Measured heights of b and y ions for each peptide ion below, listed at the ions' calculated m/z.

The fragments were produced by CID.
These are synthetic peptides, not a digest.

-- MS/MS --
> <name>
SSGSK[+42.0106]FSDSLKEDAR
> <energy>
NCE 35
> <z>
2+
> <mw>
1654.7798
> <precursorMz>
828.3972
| m/z | abundance | Ion |
| :-: | :-: | :-: |
| 246.156 | 26 | y2 |
| 319.125 | 2 | b4 |
| 361.183 | 11 | y3 |
| 463.199 | 1 | b9^2+ |
| 467.235 | 2 | y8^2+ |
| 489.230 | 9 | b5 |
| 490.226 | 15 | y4 |
| 510.751 | 4 | y9^2+ |
| 519.741 | 9 | b10^2+ |
| 583.788 | 6 | b11^2+ |
| 584.286 | 2 | y10^2+ |
| 618.321 | 29 | y5 |
| 636.299 | 10 | b6 |
| 648.309 | 3 | b12^2+ |
| 669.338 | 11 | y11^2+ |
| 712.854 | 16 | y12^2+ |
| 723.331 | 73 | b7 |
| 731.405 | 14 | y6 |
| 741.341 | 36 | b14^2+ |
| 784.881 | 16 | y14^2+ |
| 818.437 | 73 | y7 |
| 838.358 | 7 | b8 |
| 925.390 | 3 | b9 |
| 933.464 | 18 | y8 |
| 1020.496 | 59 | y9 |
| 1038.474 | 7 | b10 |
| 1166.569 | 7 | b11 |
| 1167.564 | 53 | y10 |
| 1295.611 | 8 | b12 |
| 1337.670 | 11 | y11 |
| 1410.638 | 100 | b13 |
| 1481.723 | 7 | y13 |

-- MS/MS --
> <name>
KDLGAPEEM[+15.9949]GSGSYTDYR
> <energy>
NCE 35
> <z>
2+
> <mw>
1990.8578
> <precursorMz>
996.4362
| m/z | abundance | Ion |
| :-: | :-: | :-: |
| 338.182 | 47 | y2 |
| 357.213 | 4 | b3 |
| 414.235 | 1 | b4 |
| 453.209 | 3 | y3 |
| 485.272 | 25 | b5 |
| 554.257 | 4 | y4 |
| 711.367 | 8 | b7 |
| 717.320 | 4 | y5 |
| 754.304 | 23 | y13^2+ |
| 789.822 | 5 | y14^2+ |
| 804.352 | 6 | y6 |
| 818.333 | 3 | y15^2+ |
| 840.410 | 14 | b8 |
| 861.374 | 11 | y7 |
| 874.875 | 20 | y16^2+ |
| 932.389 | 18 | y17^2+ |
| 948.406 | 7 | y8 |
| 987.445 | 83 | b9 |
| 1005.427 | 15 | y9 |
| 1044.467 | 1 | b10 |
| 1131.499 | 4 | b11 |
| 1152.463 | 16 | y10 |
| 1188.520 | 3 | b12 |
| 1275.552 | 2 | b13 |
| 1281.505 | 14 | y11 |
| 1410.548 | 3 | y12 |
| 1438.615 | 3 | b14 |
| 1507.601 | 100 | y13 |
| 1539.663 | 3 | b15 |
| 1578.638 | 8 | y14 |
| 1635.659 | 12 | y15 |
| 1654.690 | 83 | b16 |
| 1748.743 | 6 | y16 |
| 1817.753 | 3 | b17 |
| 1863.770 | 4 | y17 |

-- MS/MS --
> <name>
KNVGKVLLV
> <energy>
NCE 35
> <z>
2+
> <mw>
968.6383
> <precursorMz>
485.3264
| m/z | abundance | Ion |
| :-: | :-: | :-: |
| 231.170 | 25 | y2 |
| 243.145 | 7 | b2 |
| 313.703 | 1 | b6^2+ |
| 342.214 | 28 | b3 |
| 344.254 | 3 | y3 |
| 370.245 | 11 | b7^2+ |
| 399.235 | 9 | b4 |
| 426.787 | 100 | b8^2+ |
| 443.323 | 4 | y4 |
| 527.330 | 13 | b5 |
| 571.418 | 2 | y5 |
| 626.398 | 18 | b6 |
| 628.439 | 30 | y6 |
| 727.508 | 29 | y7 |
| 739.482 | 44 | b7 |
| 841.551 | 93 | y8 |
| 852.567 | 10 | b8 |

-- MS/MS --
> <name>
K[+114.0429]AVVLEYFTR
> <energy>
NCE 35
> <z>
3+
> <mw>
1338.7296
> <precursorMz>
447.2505
| m/z | abundance | Ion |
| :-: | :-: | :-: |
| 175.119 | 6 | y1 |
| 212.121 | 4 | y3^2+ |
| 256.663 | 2 | b4^2+ |
| 276.167 | 29 | y2 |
| 293.653 | 85 | y4^2+ |
| 313.205 | 27 | b5^2+ |
| 314.182 | 3 | b2 |
| 358.174 | 14 | y5^2+ |
| 377.727 | 97 | b6^2+ |
| 413.251 | 9 | b3 |
| 414.716 | 17 | y6^2+ |
| 423.235 | 85 | y3 |
| 459.258 | 37 | b7^2+ |
| 464.250 | 3 | y7^2+ |
| 512.319 | 42 | b4 |
| 532.792 | 22 | b8^2+ |
| 549.303 | 2 | y9^2+ |
| 583.316 | 6 | b9^2+ |
| 586.298 | 100 | y4 |
| 625.403 | 33 | b5 |
| 715.341 | 21 | y5 |
| 754.446 | 49 | b6 |
| 828.425 | 4 | y6 |
| 917.509 | 3 | b7 |
| 927.493 | 3 | y7 |
| 1026.562 | 6 | y8 |
| 1097.599 | 2 | y9 |

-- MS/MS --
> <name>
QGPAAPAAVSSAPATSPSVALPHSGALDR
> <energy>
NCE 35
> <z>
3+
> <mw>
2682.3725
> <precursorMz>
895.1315
| m/z | abundance | Ion |
| :-: | :-: | :-: |
| 266.148 | 1 | y5^2+ |
| 425.214 | 5 | b5 |
| 426.720 | 3 | y8^2+ |
| 531.289 | 1 | y5 |
| 618.321 | 2 | y6 |
| 660.357 | 6 | y13^2+ |
| 664.341 | 2 | b8 |
| 703.873 | 2 | y14^2+ |
| 754.397 | 13 | y15^2+ |
| 755.379 | 4 | y7 |
| 763.410 | 6 | b9 |
| 838.442 | 22 | y17^2+ |
| 850.442 | 2 | b10 |
| 852.432 | 23 | y8 |
| 873.960 | 6 | y18^2+ |
| 917.476 | 3 | y19^2+ |
| 960.992 | 17 | y20^2+ |
| 965.516 | 4 | y9 |
| 1008.511 | 3 | b12 |
| 1010.527 | 10 | y21^2+ |
| 1036.553 | 4 | y10 |
| 1046.045 | 5 | y22^2+ |
| 1081.564 | 2 | y23^2+ |
| 1130.090 | 100 | y24^2+ |
| 1165.609 | 6 | y25^2+ |
| 1249.654 | 4 | y27^2+ |
| 1255.138 | 1 | b28^2+ |
| 1319.707 | 6 | y13 |
| 1364.680 | 2 | b16 |
| 1406.739 | 2 | y14 |
| 1675.876 | 2 | y17 |

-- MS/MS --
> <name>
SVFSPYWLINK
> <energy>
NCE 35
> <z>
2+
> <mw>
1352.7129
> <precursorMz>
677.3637
| m/z | abundance | Ion |
| :-: | :-: | :-: |
| 261.156 | 13 | y2 |
| 334.176 | 11 | b3 |
| 374.240 | 10 | y3 |
| 421.208 | 15 | b4 |
| 467.263 | 41 | y7^2+ |
| 487.324 | 14 | y4 |
| 510.779 | 6 | y8^2+ |
| 518.261 | 1 | b5 |
| 584.313 | 100 | y9^2+ |
| 633.848 | 2 | y10^2+ |
| 836.466 | 4 | y6 |
| 867.404 | 7 | b7 |
| 933.519 | 70 | y7 |
| 980.488 | 5 | b8 |
| 1020.551 | 42 | y8 |
| 1093.572 | 8 | b9 |
| 1167.620 | 48 | y9 |
| 1207.615 | 3 | b10 |

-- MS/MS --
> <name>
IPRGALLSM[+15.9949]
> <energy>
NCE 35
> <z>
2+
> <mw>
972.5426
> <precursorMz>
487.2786
| m/z | abundance | Ion |
| :-: | :-: | :-: |
| 166.053 | 25 | y1 |
| 253.085 | 58 | y2 |
| 361.240 | 1 | b7^2+ |
| 366.169 | 17 | y3 |
| 367.245 | 5 | b3 |
| 404.756 | 5 | b8^2+ |
| 430.737 | 28 | y8^2+ |
| 479.253 | 30 | y4 |
| 495.304 | 7 | b5 |
| 607.312 | 2 | y6 |
| 608.388 | 31 | b6 |
| 721.472 | 100 | b7 |
| 763.413 | 3 | y7 |
| 808.504 | 45 | b8 |
| 860.466 | 5 | y8 |

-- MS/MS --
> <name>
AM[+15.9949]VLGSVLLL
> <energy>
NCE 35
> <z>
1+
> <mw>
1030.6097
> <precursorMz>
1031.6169
| m/z | abundance | Ion |
| :-: | :-: | :-: |
| 318.148 | 1 | b3 |
| 431.232 | 2 | b4 |
| 457.338 | 1 | y4 |
| 488.254 | 3 | b5 |
| 544.370 | 3 | y5 |
| 575.286 | 4 | b6 |
| 601.392 | 5 | y6 |
| 674.354 | 20 | b7 |
| 714.476 | 8 | y7 |
| 787.438 | 41 | b8 |
| 813.544 | 5 | y8 |
| 900.522 | 100 | b9 |

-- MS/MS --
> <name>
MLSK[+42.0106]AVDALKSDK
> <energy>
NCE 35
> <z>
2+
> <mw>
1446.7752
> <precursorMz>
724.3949
| m/z | abundance | Ion |
| :-: | :-: | :-: |
| 245.132 | 5 | b2 |
| 262.140 | 4 | y2 |
| 331.198 | 5 | y6^2+ |
| 332.164 | 3 | b3 |
| 336.691 | 6 | b6^2+ |
| 349.172 | 26 | y3 |
| 388.711 | 7 | y7^2+ |
| 473.764 | 1 | y9^2+ |
| 477.267 | 16 | y4 |
| 486.265 | 1 | b9^2+ |
| 502.269 | 5 | b4 |
| 550.313 | 1 | b10^2+ |
| 558.817 | 14 | y10^2+ |
| 573.307 | 11 | b5 |
| 590.351 | 12 | y5 |
| 593.829 | 4 | b11^2+ |
| 602.333 | 100 | y11^2+ |
| 651.342 | 4 | b12^2+ |
| 658.875 | 20 | y12^2+ |
| 661.388 | 62 | y6 |
| 672.375 | 9 | b6 |
| 776.415 | 54 | y7 |
| 787.402 | 18 | b7 |
| 858.439 | 9 | b8 |
| 875.483 | 58 | y8 |
| 946.520 | 78 | y9 |
| 971.523 | 13 | b9 |
| 1099.618 | 2 | b10 |
| 1116.626 | 17 | y10 |
| 1186.650 | 7 | b11 |
| 1203.658 | 40 | y11 |
| 1301.677 | 21 | b12 |
| 1316.742 | 2 | y12 |